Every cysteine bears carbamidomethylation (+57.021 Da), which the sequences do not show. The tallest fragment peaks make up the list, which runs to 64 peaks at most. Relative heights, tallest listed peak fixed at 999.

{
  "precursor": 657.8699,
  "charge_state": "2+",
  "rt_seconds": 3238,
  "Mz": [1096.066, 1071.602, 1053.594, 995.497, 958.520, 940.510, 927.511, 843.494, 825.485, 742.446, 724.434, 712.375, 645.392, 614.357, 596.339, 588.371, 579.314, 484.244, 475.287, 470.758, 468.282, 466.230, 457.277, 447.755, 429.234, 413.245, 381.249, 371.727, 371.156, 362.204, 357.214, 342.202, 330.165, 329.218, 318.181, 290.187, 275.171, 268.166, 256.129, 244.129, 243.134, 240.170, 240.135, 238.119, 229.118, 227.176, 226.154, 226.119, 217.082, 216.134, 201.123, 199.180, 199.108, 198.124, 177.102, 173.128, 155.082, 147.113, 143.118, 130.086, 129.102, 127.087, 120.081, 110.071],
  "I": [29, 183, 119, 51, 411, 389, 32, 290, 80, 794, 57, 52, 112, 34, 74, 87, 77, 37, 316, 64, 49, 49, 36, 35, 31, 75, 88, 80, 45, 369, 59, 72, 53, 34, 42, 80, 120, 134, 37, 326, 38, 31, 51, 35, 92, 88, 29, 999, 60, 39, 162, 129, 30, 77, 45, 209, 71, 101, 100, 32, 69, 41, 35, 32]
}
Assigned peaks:
147.113 → y1 +K
275.171 → y3 +GA
362.204 → y4 +S
475.287 → y5 +L
588.371 → y6 +I
645.392 → y7 +G
742.446 → y8 +P
371.727 → y8 2+
843.494 → y9 +T
958.520 → y10 +D
1071.602 → y11 +I
244.129 → b2 +(+43.01)-SI
357.214 → b3 +I
129.102 → y1-H2O
130.086 → y1-NH3
201.123 → y2-NH3
457.277 → y5-H2O
724.434 → y8-H2O
825.485 → y9-H2O
413.245 → y9-H2O 2+
940.510 → y10-H2O
470.758 → y10-H2O 2+
1053.594 → y11-H2O
226.119 → b2-H2O
216.134 → a2
329.218 → a3
127.087 → int(PG-CO)
155.082 → int(PG)
199.108 → int(TP)
199.180 → int(II-CO)
217.082 → int(DT)
227.176 → int(II)
229.118 → int(ID)
238.119 → int(TPG-H2O)
256.129 → int(TPG)
268.166 → int(PGI)
330.165 → int(IDT)
342.202 → int(IID)
371.156 → int(DTPG)
381.249 → int(PGIL)
468.282 → int(PGILS)
Best candidate: (+43.01)-SIIDTPGILSGAK (0.99)
Modifications: carbamylation on the N-terminus | Chemical formula: C57H99N15O20 | Share of listed intensity explained: 83% | Bonds covered: 10 of 12 | Protein's organism: Homo sapiens | Measured neutral mass: 1313.725 Da

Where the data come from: The origin of the sample is Homo sapiens. Sample details: clinical group: histologically normal; time: adult; material: lung; extract: basic reversed-phase peptide fractionation; method: basic reversed-phase fractionation, LTQ Orbitrap Velos; fraction: 14. Fragmentation used: HCD.